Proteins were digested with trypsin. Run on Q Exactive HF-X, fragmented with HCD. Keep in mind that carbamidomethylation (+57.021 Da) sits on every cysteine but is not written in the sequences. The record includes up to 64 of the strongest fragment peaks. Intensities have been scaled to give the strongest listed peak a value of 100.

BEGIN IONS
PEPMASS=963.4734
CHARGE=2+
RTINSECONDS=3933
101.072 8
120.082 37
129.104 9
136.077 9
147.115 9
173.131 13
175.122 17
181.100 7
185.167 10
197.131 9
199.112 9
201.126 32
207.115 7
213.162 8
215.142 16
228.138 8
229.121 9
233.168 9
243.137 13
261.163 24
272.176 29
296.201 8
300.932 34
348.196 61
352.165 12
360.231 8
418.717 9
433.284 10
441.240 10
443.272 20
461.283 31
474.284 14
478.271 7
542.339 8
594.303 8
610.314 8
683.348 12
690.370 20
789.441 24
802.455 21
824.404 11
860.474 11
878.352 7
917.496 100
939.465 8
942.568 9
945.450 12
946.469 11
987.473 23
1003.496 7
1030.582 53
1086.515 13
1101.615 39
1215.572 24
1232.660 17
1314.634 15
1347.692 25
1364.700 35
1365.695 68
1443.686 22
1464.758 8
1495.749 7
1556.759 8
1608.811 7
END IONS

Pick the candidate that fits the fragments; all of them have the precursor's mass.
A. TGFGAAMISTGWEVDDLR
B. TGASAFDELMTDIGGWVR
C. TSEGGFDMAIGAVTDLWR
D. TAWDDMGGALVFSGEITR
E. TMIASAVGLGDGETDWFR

Chosen: C (TSEGGFDMAIGAVTDLWR).

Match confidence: 99%
Marked peaks: 175.122 -> y1, 474.284 -> y3, 690.370 -> y5, 789.441 -> y6, 860.474 -> y7, 917.496 -> y8, 1030.582 -> y9, 1101.615 -> y10, 1232.660 -> y11, 1347.692 -> y12, 1608.811 -> y15, 878.352 -> b9-H2O, 228.138 -> internal GAV, 120.082 -> F immonium